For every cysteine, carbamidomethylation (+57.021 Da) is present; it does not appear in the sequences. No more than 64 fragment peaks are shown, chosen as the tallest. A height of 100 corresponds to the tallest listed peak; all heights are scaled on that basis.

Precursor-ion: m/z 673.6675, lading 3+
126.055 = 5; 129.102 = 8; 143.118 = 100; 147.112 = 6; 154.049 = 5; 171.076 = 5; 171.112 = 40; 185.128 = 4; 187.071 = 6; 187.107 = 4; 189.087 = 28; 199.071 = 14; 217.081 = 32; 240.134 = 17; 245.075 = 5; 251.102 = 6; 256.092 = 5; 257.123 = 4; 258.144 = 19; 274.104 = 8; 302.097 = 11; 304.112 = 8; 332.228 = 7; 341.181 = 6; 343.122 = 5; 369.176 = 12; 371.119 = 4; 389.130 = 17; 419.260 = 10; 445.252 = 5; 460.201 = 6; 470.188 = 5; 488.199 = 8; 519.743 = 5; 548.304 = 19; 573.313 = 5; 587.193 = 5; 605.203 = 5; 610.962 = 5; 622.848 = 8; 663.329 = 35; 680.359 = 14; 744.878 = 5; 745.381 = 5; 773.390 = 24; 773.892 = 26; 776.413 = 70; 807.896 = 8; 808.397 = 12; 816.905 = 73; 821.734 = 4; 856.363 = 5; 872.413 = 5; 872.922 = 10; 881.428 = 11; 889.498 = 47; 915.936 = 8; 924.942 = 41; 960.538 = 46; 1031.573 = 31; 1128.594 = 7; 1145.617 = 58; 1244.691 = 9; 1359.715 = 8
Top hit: GLSESGEDVNAAILDESGKK 99%
Mods: none
Theoretical neutral mass: 2017.9804 Da
Error: +0.1 ppm
Cleavages seen: 17 of 19
Source protein: Protein disulfide-isomerase A4 (PDIA4, P13667)
Residues: 466-485
Organism: Homo sapiens
Observed mass: 2017.981 Da
Identified fragments: 143.118 -> a2, 816.905 -> y16++, 776.413 -> y7, 1145.617 -> y11, 889.498 -> y8, 960.538 -> y9, 924.942 -> y18++, 171.112 -> b2, 663.329 -> y6, 217.081 -> internal SE, 1031.573 -> y10, 189.087 -> internal SE-CO, 773.892 -> y15++ isotope, 773.390 -> y15++, 548.304 -> y5, 258.144 -> b3, 389.130 -> internal SGED, 240.134 -> b3-H2O, 680.359 -> y13++, 199.071 -> internal SE-H2O, 808.397 -> y16-NH3++, 369.176 -> b4-H2O, 881.428 -> y17++, 302.097 -> internal GED, 872.922 -> y17-NH3++, 419.260 -> y4, 1244.691 -> y12, 622.848 -> y12++, 129.102 -> y1-H2O, 274.104 -> internal ESG, 304.112 -> internal SES, 1359.715 -> y13, 807.896 -> y16-H2O++, 915.936 -> y18-H2O++, 1128.594 -> y11-NH3, 332.228 -> y3, 187.071 -> internal GE, 147.112 -> y1, 745.381 -> y14++ isotope, 245.075 -> internal ED, 573.313 -> y11++, 445.252 -> y8++, 856.363 -> b9-H2O, 256.092 -> internal ESG-H2O, 744.878 -> y14++, 185.128 -> internal AI, 257.123 -> internal NAA

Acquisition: Sample origin: Homo sapiens. Fragmentation technique: HCD.